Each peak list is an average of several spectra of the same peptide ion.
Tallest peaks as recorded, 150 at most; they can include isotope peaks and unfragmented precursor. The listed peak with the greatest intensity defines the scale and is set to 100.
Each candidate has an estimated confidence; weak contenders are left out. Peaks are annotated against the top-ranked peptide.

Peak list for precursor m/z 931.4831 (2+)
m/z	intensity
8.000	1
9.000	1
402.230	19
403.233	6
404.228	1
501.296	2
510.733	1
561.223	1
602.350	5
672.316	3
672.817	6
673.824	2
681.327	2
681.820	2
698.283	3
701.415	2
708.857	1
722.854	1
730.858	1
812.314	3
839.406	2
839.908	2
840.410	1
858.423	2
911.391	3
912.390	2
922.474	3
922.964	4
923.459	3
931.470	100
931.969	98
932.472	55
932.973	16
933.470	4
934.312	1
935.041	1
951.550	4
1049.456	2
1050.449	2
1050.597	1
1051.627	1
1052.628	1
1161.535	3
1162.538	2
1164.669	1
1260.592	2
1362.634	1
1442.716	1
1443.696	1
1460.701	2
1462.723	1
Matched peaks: y4 = 402.230, y5 = 501.296, y6 = 602.350, y7 = 701.415, y9 = 951.550, y10 = 1050.597, y11 = 1164.669, y15^2 = 839.406, b5 = 561.223, b6 = 698.283, b7 = 812.314, b8 = 911.391, b10 = 1161.535, b11 = 1260.592, b12^2 = 681.327, b13 = 1460.701, b13^2 = 730.858, b16^2 = 858.423, b12-H2O^2 = 672.316, b12-NH3^2 = 672.817, b13-H2O = 1442.716, b13-NH3 = 1443.696, precursor-H2O^2 = 922.474, precursor-NH3^2 = 922.964, precursor^2 = 931.470, y4 isotope = 403.233, b12^2 isotope = 681.820, y15^2 isotope = 839.908, y15^2 2nd isotope = 840.410, b8 isotope = 912.390, precursor-NH3^2 isotope = 923.459, precursor^2 isotope = 931.969, precursor^2 2nd isotope = 932.472, precursor^2 3rd isotope = 932.973, b10 isotope = 1162.538
Plausible peptides:
#1 ALC[Carbamidomethyl]SEHNVHLVTVPSAK	99%
Monoisotopic mass: 1860.9516 Da; Order not shown by the fragments: A1-L2, C3-E5, H9-L10, P14-A16

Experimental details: Biological source: Zea mays. The fragments were produced by CID.